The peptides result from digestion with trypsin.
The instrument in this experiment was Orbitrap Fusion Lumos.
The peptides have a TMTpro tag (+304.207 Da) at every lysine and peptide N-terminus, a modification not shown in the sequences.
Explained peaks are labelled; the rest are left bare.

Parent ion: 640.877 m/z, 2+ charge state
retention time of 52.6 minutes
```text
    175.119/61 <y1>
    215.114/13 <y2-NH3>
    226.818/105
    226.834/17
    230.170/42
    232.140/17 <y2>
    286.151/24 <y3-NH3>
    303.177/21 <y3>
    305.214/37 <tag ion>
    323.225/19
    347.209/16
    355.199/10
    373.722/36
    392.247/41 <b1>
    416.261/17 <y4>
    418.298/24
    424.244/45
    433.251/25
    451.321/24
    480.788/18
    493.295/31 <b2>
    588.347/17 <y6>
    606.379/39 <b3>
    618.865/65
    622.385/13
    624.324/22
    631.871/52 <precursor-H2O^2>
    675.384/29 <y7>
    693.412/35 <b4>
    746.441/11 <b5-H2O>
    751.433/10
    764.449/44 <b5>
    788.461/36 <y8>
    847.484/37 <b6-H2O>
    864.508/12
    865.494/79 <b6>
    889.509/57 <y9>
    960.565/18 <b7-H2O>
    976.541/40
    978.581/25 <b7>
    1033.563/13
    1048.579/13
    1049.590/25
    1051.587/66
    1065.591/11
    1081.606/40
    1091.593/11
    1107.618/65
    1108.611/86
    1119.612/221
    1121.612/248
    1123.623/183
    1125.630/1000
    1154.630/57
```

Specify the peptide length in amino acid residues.
Length: 10 residues.

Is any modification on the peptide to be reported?
No, nothing to report.

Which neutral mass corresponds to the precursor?
The neutral mass is 1279.739 Da, from (m/z − 1.00728) × 2.

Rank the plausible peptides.
* STLSATLAGR - 99%

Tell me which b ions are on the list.
b1, b2, b3, b4, b5, b6 and b7.

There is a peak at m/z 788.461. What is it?
The ion y8 gives the peak at m/z 788.461; it corresponds to the last 8 residues (LSATLAGR), charge 1+.

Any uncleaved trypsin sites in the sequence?
Zero missed sites.